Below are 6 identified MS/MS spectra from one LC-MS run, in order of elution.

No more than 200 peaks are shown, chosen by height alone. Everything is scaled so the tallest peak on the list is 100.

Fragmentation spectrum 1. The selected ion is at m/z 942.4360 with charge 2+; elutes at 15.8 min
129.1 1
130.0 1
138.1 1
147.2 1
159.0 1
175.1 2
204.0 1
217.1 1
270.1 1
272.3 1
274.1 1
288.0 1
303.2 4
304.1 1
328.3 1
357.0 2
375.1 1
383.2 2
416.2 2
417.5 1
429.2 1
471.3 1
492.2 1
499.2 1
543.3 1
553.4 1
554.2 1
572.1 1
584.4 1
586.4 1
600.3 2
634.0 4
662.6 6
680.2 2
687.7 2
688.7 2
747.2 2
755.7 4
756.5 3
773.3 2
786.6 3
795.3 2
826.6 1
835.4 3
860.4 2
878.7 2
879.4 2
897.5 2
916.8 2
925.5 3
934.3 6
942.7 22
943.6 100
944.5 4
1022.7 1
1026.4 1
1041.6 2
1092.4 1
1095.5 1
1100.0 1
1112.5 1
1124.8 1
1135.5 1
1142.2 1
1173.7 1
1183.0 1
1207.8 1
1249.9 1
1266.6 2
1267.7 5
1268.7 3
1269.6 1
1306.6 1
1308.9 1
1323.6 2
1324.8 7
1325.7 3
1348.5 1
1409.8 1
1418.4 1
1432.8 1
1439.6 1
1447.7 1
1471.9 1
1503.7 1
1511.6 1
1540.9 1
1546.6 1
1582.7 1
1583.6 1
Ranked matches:
#1 TDASWGPGSETNQHIGAR - 0.99
PTMs: none; Chemical formula: C78H118N26O29; Explained intensity: 19%; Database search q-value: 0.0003; Protein: Ubiquitin carboxyl-terminal hydrolase 54 (Usp54, Q8BL06); Order taken from the database: T1-D2, P7-G8, S9-T11, N12-Q13, G16-A17
Peak annotations:
  159.0 imm W
  175.1 y1
  217.1 b2
  270.1 b3-18
  288.0 b3
  303.2 y3
  357.0 b4-18
  375.1 b4
  416.2 y4
  543.3 b5-18
  553.4 y5
  600.3 b6-18
  634.0 y12^2
  662.6 y13^2
  755.7 y14^2
  795.3 y7
  879.4 y8-17
  934.3 p-17^2
  1095.5 y10-17
  1112.5 y10
  1266.6 y12
  1306.6 y13-17
  1323.6 y13

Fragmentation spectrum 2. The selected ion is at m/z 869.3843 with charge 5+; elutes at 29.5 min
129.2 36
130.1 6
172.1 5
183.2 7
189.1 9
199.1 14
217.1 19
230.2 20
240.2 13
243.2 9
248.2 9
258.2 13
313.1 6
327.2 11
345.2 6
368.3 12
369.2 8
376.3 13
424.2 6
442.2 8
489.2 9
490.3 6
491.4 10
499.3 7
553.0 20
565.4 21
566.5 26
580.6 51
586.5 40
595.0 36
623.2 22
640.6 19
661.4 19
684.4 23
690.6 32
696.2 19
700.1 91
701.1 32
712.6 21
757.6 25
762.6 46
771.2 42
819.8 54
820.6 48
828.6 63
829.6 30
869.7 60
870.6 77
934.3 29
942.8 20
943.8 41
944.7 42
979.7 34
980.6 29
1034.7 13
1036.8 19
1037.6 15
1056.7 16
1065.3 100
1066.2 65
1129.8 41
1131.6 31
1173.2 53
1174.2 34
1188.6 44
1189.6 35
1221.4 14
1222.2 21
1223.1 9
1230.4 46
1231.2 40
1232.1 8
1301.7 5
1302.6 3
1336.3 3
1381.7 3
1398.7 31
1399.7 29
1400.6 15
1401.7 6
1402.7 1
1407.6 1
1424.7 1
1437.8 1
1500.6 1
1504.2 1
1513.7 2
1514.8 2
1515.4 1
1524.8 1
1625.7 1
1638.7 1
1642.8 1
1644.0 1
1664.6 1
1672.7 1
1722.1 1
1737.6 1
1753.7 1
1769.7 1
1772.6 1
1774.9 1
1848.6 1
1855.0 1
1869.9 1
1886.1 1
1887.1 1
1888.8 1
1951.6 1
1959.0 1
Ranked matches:
#1 QEKPVNGEDKGDSGVDTQNSEGNADEEDPLGPNCYYDKTK - 0.99
PTMs: none; Chemical formula: C178H272N50O75S; Explained intensity: 49%; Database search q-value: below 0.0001; Protein: Protein LSM14 homolog A (Lsm14a, Q8K2F8); Order taken from the database: Q1-E2, K3-D9, K10-V15, T17-Q18, D25-E27, P32-Y36, T39-K40
Peak annotations:
  129.2 y1-18
  230.2 a2 or y2-18
  240.2 b2-18
  248.2 y2
  258.2 b2
  368.3 b3-18 or b7-18^2
  376.3 y3
  491.4 y4
  499.3 b9^2
  565.4 b5-17
  566.5 y9^2
  595.0 y10^2
  696.2 b6 or b20^3
  700.1 y12^2
  757.6 y13^2
  771.2 b15^2
  819.8 b24^3
  828.6 b16^2
  942.8 b18^2
  979.7 y17^2
  1034.7 b20-18^2 or y8
  1036.8 y18^2
  1065.3 y19^2
  1129.8 y20^2
  1131.6 y9
  1173.2 y21^2
  1188.6 y10
  1189.6 y10 13C
  1230.4 y22^2
  1301.7 y11
  1302.6 y11 13C
  1381.7 y12-17
  1398.7 y12
  1399.7 y12 13C

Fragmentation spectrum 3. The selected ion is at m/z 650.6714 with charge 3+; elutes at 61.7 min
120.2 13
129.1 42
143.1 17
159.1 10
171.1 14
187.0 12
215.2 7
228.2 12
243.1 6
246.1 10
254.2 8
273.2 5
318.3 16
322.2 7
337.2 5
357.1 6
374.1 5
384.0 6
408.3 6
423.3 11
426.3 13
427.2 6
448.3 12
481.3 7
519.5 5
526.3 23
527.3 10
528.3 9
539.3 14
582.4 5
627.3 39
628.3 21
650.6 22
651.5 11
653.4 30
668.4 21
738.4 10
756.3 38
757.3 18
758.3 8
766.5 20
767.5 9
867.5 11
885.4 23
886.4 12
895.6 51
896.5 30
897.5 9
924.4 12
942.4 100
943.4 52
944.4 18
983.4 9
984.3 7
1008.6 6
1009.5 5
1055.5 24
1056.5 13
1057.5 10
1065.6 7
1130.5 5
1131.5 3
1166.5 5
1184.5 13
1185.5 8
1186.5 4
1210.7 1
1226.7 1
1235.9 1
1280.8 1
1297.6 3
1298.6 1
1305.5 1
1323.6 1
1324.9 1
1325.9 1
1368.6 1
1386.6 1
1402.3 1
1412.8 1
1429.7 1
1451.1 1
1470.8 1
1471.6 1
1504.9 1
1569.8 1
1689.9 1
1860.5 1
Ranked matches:
#1 KVPGVTAIELGEETCTFR - 0.99
PTMs: none; Chemical formula: C85H140N22O28S; Explained intensity: 61%; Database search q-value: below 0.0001; Protein: RNA-binding protein FXR2 (Fxr2, Q9WVR4); Order taken from the database: K1-V2, P3-V5, F17-R18
Peak annotations:
  120.2 imm F
  228.2 b2
  322.2 y2
  384.0 b8^2
  423.3 y3
  448.3 b9^2
  481.3 b5
  526.3 y4
  527.3 y4 13C
  582.4 b6
  627.3 y5
  653.4 b7
  756.3 y6
  757.3 y6 13C
  766.5 b8
  767.5 b8 13C
  885.4 y7
  886.4 y7 13C
  895.6 b9
  896.5 b9 13C
  924.4 y8-18
  942.4 y8
  943.4 y8 13C
  1008.6 b10
  1009.5 b10 13C
  1055.5 y9
  1056.5 y9 13C
  1065.6 b11
  1166.5 y10-18
  1184.5 y10
  1185.5 y10 13C
  1297.6 y11
  1298.6 y11 13C
  1368.6 y12

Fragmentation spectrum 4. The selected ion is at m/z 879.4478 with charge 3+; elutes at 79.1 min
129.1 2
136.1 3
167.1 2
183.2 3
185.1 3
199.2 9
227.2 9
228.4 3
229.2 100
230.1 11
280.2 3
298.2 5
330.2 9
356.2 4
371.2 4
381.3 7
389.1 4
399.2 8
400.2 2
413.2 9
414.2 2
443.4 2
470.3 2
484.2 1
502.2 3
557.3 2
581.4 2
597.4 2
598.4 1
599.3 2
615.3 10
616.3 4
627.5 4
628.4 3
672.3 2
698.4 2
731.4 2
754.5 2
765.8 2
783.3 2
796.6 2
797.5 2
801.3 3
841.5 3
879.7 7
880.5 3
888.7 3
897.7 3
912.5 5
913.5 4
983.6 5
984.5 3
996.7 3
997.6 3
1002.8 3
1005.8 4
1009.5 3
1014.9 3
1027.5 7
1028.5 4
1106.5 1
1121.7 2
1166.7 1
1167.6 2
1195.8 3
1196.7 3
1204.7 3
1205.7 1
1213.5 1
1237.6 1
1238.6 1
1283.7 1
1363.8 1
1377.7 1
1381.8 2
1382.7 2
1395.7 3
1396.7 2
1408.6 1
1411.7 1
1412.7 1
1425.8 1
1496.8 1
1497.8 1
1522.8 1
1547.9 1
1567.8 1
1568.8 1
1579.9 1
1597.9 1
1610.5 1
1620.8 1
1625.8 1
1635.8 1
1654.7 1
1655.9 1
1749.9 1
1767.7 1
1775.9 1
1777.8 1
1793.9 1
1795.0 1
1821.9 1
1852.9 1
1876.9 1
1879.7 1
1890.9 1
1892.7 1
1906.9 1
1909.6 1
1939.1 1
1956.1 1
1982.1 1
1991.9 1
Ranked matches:
#1 LLESGDPEADPASEKLQASAPSLTPI - 0.99
PTMs: none; Chemical formula: C114H186N28O43; Explained intensity: 52%; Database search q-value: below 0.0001; Protein: Gap junction beta-3 protein (Gjb3, P28231); Order taken from the database: S4-D6, P7-E8, P11-E14, K15-S19, P21-L23, P25-I26
Peak annotations:
  199.2 a2
  227.2 b2
  229.2 y2
  330.2 y3
  356.2 b3
  597.4 b6-18
  615.3 b6
  616.3 b6 13C
  627.5 y6
  698.4 y7
  796.6 y16-18^2
  841.5 b8
  912.5 b9
  913.5 b9 13C
  1005.8 b20^2
  1009.5 b10-18
  1027.5 b10
  1028.5 b10 13C
  1204.7 b24^2
  1411.7 b14
  1412.7 b14 13C

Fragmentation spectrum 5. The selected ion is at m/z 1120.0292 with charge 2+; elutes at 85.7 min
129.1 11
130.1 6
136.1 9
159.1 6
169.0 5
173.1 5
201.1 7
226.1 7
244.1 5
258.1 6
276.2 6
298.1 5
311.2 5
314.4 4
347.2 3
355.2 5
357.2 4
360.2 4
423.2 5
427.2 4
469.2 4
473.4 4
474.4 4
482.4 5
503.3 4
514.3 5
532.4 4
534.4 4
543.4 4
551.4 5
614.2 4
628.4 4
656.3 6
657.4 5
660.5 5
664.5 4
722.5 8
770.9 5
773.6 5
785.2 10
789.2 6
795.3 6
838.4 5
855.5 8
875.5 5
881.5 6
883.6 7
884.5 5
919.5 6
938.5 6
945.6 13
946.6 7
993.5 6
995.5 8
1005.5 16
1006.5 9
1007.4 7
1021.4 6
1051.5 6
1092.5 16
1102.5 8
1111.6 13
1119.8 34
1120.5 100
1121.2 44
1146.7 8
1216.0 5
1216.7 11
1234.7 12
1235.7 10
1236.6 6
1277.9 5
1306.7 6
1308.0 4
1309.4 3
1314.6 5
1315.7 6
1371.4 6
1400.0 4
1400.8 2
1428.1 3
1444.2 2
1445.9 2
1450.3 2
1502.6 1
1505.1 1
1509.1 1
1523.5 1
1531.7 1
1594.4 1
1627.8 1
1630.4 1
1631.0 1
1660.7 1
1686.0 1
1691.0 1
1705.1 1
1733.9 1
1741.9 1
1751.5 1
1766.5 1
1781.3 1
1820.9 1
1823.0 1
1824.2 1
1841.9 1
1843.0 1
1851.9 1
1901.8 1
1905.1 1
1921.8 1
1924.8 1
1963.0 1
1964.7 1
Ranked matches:
#1 FSDTRPWDPLNDMIQFEK - 0.99
PTMs: none; Chemical formula: C101H147N25O31S; Explained intensity: 17%; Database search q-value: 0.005; Protein: Oxysterol-binding protein-related protein 8 (Osbpl8, B9EJ86); Order taken from the database: F1-D3, T4-D8, L10-D12, E17-K18
Peak annotations:
  129.1 y1-18
  159.1 imm W
  276.2 y2
  423.2 y3
  534.4 y4-17
  551.4 y4
  664.5 y5
  795.3 y6
  945.6 y15^2
  1005.5 b8
  1006.5 b8 13C
  1102.5 b9
  1234.7 y10
  1235.7 y10 13C
  1660.7 a14

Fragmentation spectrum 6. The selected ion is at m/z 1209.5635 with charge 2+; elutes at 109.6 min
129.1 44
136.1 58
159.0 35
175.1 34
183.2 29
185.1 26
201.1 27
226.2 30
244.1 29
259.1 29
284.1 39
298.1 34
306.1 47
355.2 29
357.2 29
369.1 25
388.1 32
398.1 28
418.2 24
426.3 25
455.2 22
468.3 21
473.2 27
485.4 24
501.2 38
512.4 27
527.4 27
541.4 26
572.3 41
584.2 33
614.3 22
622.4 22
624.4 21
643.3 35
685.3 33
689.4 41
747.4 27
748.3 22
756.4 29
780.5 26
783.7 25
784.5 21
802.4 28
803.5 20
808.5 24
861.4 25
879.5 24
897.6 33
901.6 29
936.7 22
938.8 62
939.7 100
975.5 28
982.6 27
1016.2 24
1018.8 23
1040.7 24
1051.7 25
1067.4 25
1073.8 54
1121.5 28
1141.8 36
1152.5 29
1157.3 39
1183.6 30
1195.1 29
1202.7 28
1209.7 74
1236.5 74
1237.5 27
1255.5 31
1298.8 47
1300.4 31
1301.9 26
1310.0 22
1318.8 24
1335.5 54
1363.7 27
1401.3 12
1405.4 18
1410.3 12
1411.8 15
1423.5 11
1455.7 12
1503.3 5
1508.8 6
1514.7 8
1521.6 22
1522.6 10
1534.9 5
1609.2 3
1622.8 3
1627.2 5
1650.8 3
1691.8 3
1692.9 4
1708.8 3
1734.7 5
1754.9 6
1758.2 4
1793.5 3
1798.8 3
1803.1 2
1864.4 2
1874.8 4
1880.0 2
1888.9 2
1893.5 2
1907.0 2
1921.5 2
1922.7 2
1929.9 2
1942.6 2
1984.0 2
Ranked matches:
#1 IGILDQSAVWVDEMNYYDMR - 0.99
PTMs: none; Chemical formula: C107H160N26O34S2; Explained intensity: 24%; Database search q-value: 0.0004; Order taken from the database: I1-I3, L4-D5, Q6-S7, A8-V9, E13-M14, Y17-D18
Peak annotations:
  136.1 imm Y
  159.0 imm W
  175.1 y1
  284.1 b3
  306.1 y2
  512.4 b5
  584.2 y4
  622.4 b6-18
  747.4 y5
  780.5 b8-18
  861.4 y6
  879.5 b9-18
  897.6 b9
  1121.5 y8
  1236.5 y9
  1237.5 y9 13C
  1335.5 y10
  1521.6 y11
  1522.6 y11 13C
  1691.8 y13
  1692.9 y13 13C
  1888.9 y15-18

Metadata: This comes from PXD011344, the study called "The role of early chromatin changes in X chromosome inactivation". The sample was taken from Mus musculus. The study examines the order of chromatin and transcription changes during X chromosome loss of activity, induced by doxycycline-driven Xist expression in female mouse embryonic stem cells. To find HDAC3 interaction partners, anti-FLAG immunoprecipitations from endogenously 3xFLAG-tagged HDAC3 cells were compared with untagged parental cells by label-free mass spectrometry, in five replicates each. The sample: strain: TX1072 female embryonic stem cell line or derived clone; material: embryonic stem cell nuclear extract; extract: anti-FLAG immunoprecipitation, on-bead digest. Protease: trypsin. Peptides were fragmented with HCD and the spectra were recorded on Orbitrap Fusion. The fragment scans are low resolution (about ±0.5 m/z).